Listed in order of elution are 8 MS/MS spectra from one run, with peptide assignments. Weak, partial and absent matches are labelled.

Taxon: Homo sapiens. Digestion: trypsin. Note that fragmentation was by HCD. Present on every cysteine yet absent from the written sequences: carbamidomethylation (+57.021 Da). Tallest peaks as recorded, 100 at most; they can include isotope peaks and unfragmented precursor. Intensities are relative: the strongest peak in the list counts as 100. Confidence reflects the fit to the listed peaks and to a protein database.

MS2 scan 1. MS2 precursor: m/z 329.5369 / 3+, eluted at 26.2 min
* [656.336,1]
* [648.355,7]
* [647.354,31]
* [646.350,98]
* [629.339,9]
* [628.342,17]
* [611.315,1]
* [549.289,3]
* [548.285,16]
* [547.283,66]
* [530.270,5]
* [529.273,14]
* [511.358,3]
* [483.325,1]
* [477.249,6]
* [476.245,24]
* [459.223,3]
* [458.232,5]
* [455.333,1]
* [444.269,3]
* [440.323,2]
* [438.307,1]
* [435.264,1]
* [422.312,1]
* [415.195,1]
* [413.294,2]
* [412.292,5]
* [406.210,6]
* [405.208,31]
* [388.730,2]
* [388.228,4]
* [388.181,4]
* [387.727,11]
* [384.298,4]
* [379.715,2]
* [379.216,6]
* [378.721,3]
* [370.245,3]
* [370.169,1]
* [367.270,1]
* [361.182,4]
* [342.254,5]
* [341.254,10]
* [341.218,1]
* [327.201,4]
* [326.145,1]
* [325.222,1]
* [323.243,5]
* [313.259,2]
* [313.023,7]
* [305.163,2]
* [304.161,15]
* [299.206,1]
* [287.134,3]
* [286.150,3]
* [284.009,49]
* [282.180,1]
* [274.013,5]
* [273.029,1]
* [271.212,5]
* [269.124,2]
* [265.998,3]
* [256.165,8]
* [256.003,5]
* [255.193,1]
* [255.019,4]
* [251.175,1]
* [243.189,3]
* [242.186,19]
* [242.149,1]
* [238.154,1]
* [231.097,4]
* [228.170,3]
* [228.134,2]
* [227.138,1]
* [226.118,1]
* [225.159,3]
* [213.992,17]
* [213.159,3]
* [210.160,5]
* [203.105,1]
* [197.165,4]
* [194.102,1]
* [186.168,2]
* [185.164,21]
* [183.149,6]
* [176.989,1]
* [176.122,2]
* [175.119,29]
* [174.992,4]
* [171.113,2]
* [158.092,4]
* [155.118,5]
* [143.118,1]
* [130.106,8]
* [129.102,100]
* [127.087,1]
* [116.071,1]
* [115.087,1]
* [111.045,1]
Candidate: VLKVAATER, 0.99
Annotation: [(175.119, "y1"), (304.161, "y2"), (405.208, "y3"), (476.245, "y4"), (547.283, "y5"), (646.350, "y6"), (387.727, "y7(2+)"), (444.269, "y8(2+)"), (213.159, "b2"), (341.254, "b3"), (440.323, "b4"), (511.358, "b5"), (158.092, "y1-17"), (286.150, "y2-18"), (287.134, "y2-17"), (388.181, "y3-17"), (194.102, "y3-18(2+)"), (458.232, "y4-18"), (459.223, "y4-17"), (529.273, "y5-18"), (628.342, "y6-18"), (378.721, "y7-18(2+)"), (379.216, "y7-17(2+)"), (435.264, "y8-18(2+)"), (323.243, "b3-18"), (422.312, "b4-18"), (185.164, "a2"), (313.259, "a3"), (143.118, "internal VA-28"), (171.113, "internal VA"), (228.170, "internal KV"), (231.097, "internal TE"), (242.149, "internal VAA"), (242.186, "internal LK"), (299.206, "internal KVA"), (370.245, "internal KVAA"), (412.292, "internal LKVA"), (176.122, "y1 M+1"), (186.168, "a2 M+1"), (243.189, "internal LK M+1"), (305.163, "y2 M+1"), (379.715, "y7-17(2+) M+1"), (388.228, "y7(2+) M+1"), (388.730, "y7(2+) M+2"), (406.210, "y3 M+1"), (413.294, "internal LKVA M+1"), (477.249, "y4 M+1"), (548.285, "y5 M+1"), (549.289, "y5 M+2"), (647.354, "y6 M+1"), (648.355, "y6 M+2")]

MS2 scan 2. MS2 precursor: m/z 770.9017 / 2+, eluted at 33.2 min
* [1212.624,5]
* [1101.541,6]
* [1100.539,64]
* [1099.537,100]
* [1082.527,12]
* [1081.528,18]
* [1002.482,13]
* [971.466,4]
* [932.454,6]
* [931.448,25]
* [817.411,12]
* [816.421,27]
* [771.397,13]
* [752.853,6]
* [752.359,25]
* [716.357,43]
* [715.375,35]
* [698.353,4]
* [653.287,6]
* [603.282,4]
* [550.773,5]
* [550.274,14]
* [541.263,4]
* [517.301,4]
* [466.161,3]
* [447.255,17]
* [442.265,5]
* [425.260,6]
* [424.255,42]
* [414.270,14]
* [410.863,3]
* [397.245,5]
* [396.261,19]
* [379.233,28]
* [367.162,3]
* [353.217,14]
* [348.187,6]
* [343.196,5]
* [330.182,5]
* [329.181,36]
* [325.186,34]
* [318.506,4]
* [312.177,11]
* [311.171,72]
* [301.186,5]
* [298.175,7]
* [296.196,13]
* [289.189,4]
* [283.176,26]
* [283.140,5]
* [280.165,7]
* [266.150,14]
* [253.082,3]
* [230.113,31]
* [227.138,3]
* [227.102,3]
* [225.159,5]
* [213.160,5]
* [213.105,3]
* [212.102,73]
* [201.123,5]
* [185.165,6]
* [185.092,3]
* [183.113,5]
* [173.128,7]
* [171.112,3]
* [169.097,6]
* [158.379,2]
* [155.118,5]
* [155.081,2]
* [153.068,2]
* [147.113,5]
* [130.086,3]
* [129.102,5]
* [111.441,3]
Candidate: GATVLPANTPGN(+0.98)VGSGK, 0.55 or GATVLPAN(+0.98)TPGNVGSGK, 0.45
Annotation, assuming the first: [(147.113, "y1"), (348.187, "y4"), (447.255, "y5"), (716.357, "y8"), (817.411, "y9"), (931.448, "y10"), (1002.482, "y11"), (1099.537, "y12"), (550.274, "y12(2+)"), (1212.624, "y13"), (230.113, "b3"), (329.181, "b4"), (442.265, "b5"), (129.102, "y1-18"), (130.086, "y1-17"), (698.353, "y8-18"), (1081.528, "y12-18"), (541.263, "y12-18(2+)"), (212.102, "b3-18"), (311.171, "b4-18"), (424.255, "b5-18"), (301.186, "a4"), (414.270, "a5"), (155.081, "internal PG"), (169.097, "internal PA"), (173.128, "internal TV-28"), (183.113, "internal TV-18"), (185.165, "internal VL-28"), (201.123, "internal TV"), (213.160, "internal VL"), (283.140, "internal PAN"), (213.105, "b3-18 M+1"), (312.177, "b4-18 M+1"), (330.182, "b4 M+1"), (425.260, "b5-18 M+1"), (550.773, "y12(2+) M+1"), (932.454, "y10 M+1"), (1082.527, "y12-18 M+1"), (1100.539, "y12 M+1"), (1101.541, "y12 M+2")]

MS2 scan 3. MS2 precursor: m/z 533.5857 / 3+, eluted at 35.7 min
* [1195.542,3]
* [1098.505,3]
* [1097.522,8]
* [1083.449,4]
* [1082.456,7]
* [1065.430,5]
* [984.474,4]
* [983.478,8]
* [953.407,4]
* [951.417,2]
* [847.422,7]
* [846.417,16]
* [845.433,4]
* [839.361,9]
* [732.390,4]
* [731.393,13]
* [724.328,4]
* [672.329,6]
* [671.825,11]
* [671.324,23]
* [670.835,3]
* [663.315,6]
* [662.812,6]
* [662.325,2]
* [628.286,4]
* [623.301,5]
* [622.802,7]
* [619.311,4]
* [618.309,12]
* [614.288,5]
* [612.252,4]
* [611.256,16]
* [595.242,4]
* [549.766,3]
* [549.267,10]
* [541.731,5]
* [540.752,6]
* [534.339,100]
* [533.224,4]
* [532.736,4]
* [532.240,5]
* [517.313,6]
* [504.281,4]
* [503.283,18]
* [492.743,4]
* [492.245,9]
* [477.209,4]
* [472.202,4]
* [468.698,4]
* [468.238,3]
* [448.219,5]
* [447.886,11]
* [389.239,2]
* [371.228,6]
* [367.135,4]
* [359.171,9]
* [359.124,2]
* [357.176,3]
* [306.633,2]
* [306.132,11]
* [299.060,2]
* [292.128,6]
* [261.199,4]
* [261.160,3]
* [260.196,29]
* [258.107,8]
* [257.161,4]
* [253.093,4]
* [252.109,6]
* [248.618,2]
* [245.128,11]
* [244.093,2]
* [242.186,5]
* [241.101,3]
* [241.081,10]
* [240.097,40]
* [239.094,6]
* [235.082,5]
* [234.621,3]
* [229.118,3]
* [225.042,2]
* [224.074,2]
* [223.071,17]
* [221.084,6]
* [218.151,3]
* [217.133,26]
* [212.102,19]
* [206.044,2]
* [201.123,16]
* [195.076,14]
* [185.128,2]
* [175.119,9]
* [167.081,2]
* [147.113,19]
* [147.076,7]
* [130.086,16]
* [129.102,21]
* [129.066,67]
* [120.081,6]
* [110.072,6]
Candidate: EQPFNHDIN(+0.98)NELK, 0.98
Annotation: [(147.113, "y1"), (260.196, "y2"), (389.239, "y3"), (503.283, "y4"), (618.309, "y5"), (731.393, "y6"), (846.417, "y7"), (983.478, "y8"), (492.245, "y8(2+)"), (1097.522, "y9"), (549.267, "y9(2+)"), (622.802, "y10(2+)"), (671.324, "y11(2+)"), (447.886, "y11(3+)"), (258.107, "b2"), (129.102, "y1-18"), (130.086, "y1-17"), (242.186, "y2-18"), (371.228, "y3-18"), (540.752, "y9-17(2+)"), (614.288, "y10-17(2+)"), (662.325, "y11-18(2+)"), (662.812, "y11-17(2+)"), (240.097, "b2-18"), (241.081, "b2-17"), (357.176, "internal NEL"), (359.171, "internal PFN"), (367.135, "internal NHD"), (472.202, "internal IN(+0.98)NE"), (611.256, "internal PFNHD"), (110.072, "imm. H"), (120.081, "imm. F"), (241.101, "b2-18 M+1"), (261.199, "y2 M+1"), (448.219, "y11(3+) M+1"), (492.743, "y8(2+) M+1"), (504.281, "y4 M+1"), (549.766, "y9(2+) M+1"), (619.311, "y5 M+1"), (623.301, "y10(2+) M+1"), (663.315, "y11-17(2+) M+1"), (671.825, "y11(2+) M+1"), (672.329, "y11(2+) M+2"), (732.390, "y6 M+1"), (847.422, "y7 M+1"), (984.474, "y8 M+1")]

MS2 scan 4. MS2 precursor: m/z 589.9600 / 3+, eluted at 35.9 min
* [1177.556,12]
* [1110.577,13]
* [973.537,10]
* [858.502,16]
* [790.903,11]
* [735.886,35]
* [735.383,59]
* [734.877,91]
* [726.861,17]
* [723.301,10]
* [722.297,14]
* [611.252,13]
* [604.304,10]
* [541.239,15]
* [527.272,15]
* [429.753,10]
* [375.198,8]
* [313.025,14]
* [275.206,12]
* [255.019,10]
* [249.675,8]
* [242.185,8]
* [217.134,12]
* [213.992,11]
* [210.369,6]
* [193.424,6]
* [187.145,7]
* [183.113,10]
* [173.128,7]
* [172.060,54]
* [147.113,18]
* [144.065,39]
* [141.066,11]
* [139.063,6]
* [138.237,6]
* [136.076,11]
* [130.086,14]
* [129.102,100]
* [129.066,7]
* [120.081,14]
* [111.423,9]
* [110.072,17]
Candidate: (+42.01)-EQPFNHDINNELKK, 0.99
Annotation: [(147.113, "y1"), (275.206, "y2"), (858.502, "y7"), (429.753, "y7(2+)"), (973.537, "y8"), (1110.577, "y9"), (734.877, "y12(2+)"), (172.060, "b1"), (129.102, "y1-18"), (130.086, "y1-17"), (604.304, "y10-17(2+)"), (144.065, "a1"), (242.185, "internal LK"), (611.252, "internal PFNHD"), (110.072, "imm. H"), (120.081, "imm. F"), (735.383, "y12(2+) M+1"), (735.886, "y12(2+) M+2")]

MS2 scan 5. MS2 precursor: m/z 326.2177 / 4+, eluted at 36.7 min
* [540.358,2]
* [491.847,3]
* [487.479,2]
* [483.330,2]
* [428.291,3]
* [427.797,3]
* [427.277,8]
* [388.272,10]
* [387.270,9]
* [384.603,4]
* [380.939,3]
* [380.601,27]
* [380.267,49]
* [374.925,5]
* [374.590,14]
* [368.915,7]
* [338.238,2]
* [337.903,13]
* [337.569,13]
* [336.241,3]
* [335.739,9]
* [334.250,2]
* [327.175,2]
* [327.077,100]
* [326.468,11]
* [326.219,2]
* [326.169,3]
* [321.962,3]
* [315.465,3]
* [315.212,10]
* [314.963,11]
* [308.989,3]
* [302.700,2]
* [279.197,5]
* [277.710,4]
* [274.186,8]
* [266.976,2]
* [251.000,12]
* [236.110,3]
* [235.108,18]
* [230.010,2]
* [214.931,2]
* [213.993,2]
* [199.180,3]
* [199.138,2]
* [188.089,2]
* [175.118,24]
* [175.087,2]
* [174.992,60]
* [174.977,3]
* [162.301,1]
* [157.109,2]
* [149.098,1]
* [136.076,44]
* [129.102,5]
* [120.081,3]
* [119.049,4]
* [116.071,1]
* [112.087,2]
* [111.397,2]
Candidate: YKRALLLLRR, 0.99
Annotation: [(175.118, "y1"), (279.197, "y4(2+)"), (335.739, "y5(2+)"), (427.797, "y7(2+)"), (337.569, "y8(3+)"), (380.267, "y9(3+)"), (157.109, "y1-18"), (427.277, "y3-17"), (540.358, "y4-17"), (321.962, "prec-17(4+)"), (326.219, "prec(4+)"), (112.087, "imm. R-17"), (136.076, "imm. Y"), (336.241, "y5(2+) M+1"), (337.903, "y8(3+) M+1"), (338.238, "y8(3+) M+2"), (380.601, "y9(3+) M+1"), (380.939, "y9(3+) M+2")]

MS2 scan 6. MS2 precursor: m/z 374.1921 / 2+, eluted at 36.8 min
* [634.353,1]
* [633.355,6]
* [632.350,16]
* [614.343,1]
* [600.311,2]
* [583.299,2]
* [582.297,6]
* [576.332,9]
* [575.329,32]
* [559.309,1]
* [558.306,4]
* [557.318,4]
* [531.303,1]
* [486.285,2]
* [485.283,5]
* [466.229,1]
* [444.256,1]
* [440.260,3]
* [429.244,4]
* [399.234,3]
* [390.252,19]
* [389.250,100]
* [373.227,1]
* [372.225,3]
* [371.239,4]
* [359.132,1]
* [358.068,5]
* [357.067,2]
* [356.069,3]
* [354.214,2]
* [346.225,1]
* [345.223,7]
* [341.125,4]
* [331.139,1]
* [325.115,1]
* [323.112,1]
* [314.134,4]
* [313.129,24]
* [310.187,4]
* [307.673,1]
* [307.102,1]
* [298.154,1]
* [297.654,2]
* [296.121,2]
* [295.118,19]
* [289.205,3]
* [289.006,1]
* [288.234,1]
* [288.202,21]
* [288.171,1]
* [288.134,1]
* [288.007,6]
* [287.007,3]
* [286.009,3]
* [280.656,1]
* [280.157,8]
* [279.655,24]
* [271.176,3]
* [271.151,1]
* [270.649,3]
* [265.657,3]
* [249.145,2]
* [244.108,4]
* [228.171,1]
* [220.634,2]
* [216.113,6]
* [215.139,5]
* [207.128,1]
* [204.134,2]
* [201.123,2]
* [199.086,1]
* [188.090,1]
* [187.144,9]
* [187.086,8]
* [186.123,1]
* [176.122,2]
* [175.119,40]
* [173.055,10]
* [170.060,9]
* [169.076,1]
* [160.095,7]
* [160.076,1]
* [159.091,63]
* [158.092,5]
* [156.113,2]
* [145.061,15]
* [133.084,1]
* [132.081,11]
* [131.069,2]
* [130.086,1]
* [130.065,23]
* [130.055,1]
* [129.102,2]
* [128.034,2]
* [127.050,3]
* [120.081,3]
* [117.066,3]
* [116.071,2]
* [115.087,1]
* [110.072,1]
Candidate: N(+0.98)GWTLR, 0.99
Annotation: [(175.119, "y1"), (288.202, "y2"), (389.250, "y3"), (575.329, "y4"), (288.171, "y4(2+)"), (632.350, "y5"), (173.055, "b2"), (359.132, "b3"), (158.092, "y1-17"), (271.176, "y2-17"), (371.239, "y3-18"), (372.225, "y3-17"), (557.318, "y4-18"), (558.306, "y4-17"), (279.655, "y4-17(2+)"), (614.343, "y5-18"), (307.673, "y5-18(2+)"), (341.125, "b3-18"), (145.061, "a2"), (331.139, "a3"), (187.144, "internal TL-28"), (215.139, "internal TL"), (216.113, "internal GW-28"), (244.108, "internal GW"), (288.134, "internal WT"), (159.091, "imm. W"), (160.095, "imm. W M+1"), (176.122, "y1 M+1"), (280.157, "y4-17(2+) M+1"), (280.656, "y4-17(2+) M+2"), (289.205, "y2 M+1"), (373.227, "y3-17 M+1"), (390.252, "y3 M+1"), (559.309, "y4-17 M+1"), (576.332, "y4 M+1"), (633.355, "y5 M+1"), (634.353, "y5 M+2")]

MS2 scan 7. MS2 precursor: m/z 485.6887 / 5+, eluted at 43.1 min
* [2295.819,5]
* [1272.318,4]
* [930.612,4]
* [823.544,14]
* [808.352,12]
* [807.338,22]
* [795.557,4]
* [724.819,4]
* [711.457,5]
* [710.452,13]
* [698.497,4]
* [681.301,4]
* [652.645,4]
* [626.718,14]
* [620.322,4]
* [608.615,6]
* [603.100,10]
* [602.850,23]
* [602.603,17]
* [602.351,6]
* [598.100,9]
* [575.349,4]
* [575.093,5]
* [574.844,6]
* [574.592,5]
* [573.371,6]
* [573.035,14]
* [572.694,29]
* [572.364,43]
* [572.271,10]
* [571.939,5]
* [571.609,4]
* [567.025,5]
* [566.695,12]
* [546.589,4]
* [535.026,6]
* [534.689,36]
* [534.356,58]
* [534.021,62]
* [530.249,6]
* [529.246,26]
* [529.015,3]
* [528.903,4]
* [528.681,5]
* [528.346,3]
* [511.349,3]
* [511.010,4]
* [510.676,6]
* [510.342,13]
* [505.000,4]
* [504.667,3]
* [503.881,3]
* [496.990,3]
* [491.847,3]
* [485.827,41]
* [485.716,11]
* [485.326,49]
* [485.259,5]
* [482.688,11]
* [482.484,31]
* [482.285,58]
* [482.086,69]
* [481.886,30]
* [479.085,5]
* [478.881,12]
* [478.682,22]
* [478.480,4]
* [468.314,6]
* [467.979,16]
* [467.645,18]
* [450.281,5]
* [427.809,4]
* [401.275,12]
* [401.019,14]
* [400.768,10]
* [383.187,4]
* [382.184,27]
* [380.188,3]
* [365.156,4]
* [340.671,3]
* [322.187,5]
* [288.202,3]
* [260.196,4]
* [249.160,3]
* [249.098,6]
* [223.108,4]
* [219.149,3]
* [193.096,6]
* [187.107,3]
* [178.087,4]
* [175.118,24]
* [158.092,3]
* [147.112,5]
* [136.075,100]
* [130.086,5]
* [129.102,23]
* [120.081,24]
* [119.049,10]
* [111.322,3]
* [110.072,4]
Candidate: QNRFYDAKVRYKRALLLLR via the M+1 peak, 0.90
Annotation: [(175.118, "y1"), (288.202, "y2"), (698.497, "y6"), (491.847, "y8(2+)"), (467.645, "y11(3+)"), (510.342, "y12(3+)"), (534.021, "y13(3+)"), (572.364, "y14(3+)"), (626.718, "y15(3+)"), (158.092, "y1-17"), (382.184, "b3-17"), (529.246, "b4-17"), (807.338, "b6-17"), (481.886, "prec-18(5+)"), (482.086, "prec-17(5+)"), (120.081, "imm. F"), (136.075, "imm. Y"), (383.187, "b3-17 M+1"), (467.979, "y11(3+) M+1"), (468.314, "y11(3+) M+2"), (482.285, "prec-17(5+) M+1"), (482.484, "prec-17(5+) M+2"), (482.688, "prec-17(5+) M+3"), (510.676, "y12(3+) M+1"), (511.010, "y12(3+) M+2"), (511.349, "y12(3+) M+3"), (530.249, "b4-17 M+1"), (534.356, "y13(3+) M+1"), (534.689, "y13(3+) M+2"), (535.026, "y13(3+) M+3"), (572.694, "y14(3+) M+1")]

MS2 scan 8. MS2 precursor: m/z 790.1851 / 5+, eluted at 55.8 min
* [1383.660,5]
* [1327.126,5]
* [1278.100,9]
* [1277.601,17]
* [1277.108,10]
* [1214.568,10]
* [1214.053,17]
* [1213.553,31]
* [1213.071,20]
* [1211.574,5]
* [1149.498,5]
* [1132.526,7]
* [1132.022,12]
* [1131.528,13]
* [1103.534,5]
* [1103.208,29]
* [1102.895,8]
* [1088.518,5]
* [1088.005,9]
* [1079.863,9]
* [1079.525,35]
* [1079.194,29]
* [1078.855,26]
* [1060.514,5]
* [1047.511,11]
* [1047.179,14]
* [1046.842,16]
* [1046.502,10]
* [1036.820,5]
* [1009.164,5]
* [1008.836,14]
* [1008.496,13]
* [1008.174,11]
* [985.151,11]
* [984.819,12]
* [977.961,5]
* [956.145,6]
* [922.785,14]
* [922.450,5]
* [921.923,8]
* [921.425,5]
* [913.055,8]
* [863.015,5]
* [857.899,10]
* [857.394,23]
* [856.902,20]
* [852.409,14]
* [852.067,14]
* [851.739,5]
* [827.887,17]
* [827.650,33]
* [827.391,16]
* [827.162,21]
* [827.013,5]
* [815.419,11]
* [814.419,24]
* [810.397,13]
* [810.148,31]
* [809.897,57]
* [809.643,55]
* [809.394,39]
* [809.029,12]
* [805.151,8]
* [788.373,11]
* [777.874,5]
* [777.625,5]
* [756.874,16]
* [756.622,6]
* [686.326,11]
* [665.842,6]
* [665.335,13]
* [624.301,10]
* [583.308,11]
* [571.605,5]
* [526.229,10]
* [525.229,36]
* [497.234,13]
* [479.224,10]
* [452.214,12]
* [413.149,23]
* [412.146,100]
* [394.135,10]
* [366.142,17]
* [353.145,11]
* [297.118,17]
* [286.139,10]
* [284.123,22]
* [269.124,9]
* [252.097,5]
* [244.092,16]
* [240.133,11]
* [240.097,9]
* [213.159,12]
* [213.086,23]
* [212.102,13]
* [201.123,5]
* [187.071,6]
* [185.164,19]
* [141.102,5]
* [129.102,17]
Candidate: EGAGDLVAPDASVLVKYSGYLEHMDRPFDSNYFRK, 0.99
Annotation: [(814.419, "y6"), (665.335, "y10(2+)"), (788.373, "y12(2+)"), (856.902, "y13(2+)"), (571.605, "y13(3+)"), (921.425, "y14(2+)"), (977.961, "y15(2+)"), (1088.005, "y17(2+)"), (1131.528, "y18(2+)"), (1213.071, "y19(2+)"), (809.029, "y19(3+)"), (1277.108, "y20(2+)"), (851.739, "y20(3+)"), (922.450, "y22(3+)"), (1008.174, "y25(3+)"), (1046.502, "y26(3+)"), (1078.855, "y27(3+)"), (187.071, "b2"), (129.102, "y1-18"), (240.097, "b3-18"), (297.118, "b4-18"), (412.146, "b5-18"), (525.229, "b6-18"), (624.301, "b7-18"), (244.092, "internal AGD"), (284.123, "internal APD"), (286.139, "internal GDL"), (583.308, "internal PDASVL"), (413.149, "b5-18 M+1"), (526.229, "b6-18 M+1"), (665.842, "y10(2+) M+1"), (815.419, "y6 M+1"), (852.067, "y20(3+) M+1"), (921.923, "y14(2+) M+1"), (922.785, "y22(3+) M+1"), (1046.842, "y26(3+) M+1"), (1047.179, "y26(3+) M+2"), (1047.511, "y26(3+) M+3"), (1079.194, "y27(3+) M+1"), (1079.525, "y27(3+) M+2"), (1079.863, "y27(3+) M+3"), (1132.022, "y18(2+) M+1"), (1132.526, "y18(2+) M+2"), (1277.601, "y20(2+) M+1"), (1278.100, "y20(2+) M+2")]